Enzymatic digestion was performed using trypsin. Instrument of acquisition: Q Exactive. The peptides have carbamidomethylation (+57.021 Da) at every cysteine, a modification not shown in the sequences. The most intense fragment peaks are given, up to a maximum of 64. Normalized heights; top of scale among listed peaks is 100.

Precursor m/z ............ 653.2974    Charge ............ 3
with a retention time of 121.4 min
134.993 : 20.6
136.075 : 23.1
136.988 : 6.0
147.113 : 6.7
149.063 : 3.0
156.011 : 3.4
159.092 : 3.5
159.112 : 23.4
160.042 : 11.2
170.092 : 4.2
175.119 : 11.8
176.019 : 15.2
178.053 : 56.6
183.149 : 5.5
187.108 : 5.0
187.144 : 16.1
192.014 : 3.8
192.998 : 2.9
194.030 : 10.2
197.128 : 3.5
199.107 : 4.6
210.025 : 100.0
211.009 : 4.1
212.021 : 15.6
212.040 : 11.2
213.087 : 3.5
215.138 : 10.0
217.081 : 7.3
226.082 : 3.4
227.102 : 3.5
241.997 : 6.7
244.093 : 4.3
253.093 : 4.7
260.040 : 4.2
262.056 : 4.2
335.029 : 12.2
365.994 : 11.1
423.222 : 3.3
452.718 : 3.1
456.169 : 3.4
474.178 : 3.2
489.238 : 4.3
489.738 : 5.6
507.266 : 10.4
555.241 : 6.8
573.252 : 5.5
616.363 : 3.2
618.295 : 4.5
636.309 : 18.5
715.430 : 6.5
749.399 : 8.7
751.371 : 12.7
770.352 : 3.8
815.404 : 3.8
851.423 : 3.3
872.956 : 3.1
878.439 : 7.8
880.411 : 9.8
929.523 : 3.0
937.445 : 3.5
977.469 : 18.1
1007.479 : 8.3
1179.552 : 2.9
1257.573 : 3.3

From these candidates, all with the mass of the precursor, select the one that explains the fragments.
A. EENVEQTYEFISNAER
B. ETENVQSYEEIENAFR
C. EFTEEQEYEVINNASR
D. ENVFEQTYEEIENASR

Candidate B, ETENVQSYEEIENAFR. b and y ions that find a matching peak: 2 for A, 9 for B, 1 for C and 2 for D.

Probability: 99%
Explained peaks: 136.075 [imm Y], 175.119 [y1], 213.087 [b2-18], 456.169 [b4-18], 474.178 [b4], 507.266 [y4], 555.241 [b5-18], 573.252 [b5], 618.295 [y5-18], 636.309 [y5], 749.399 [y6], 878.439 [y7], 1007.479 [y8], 1257.573 [y10]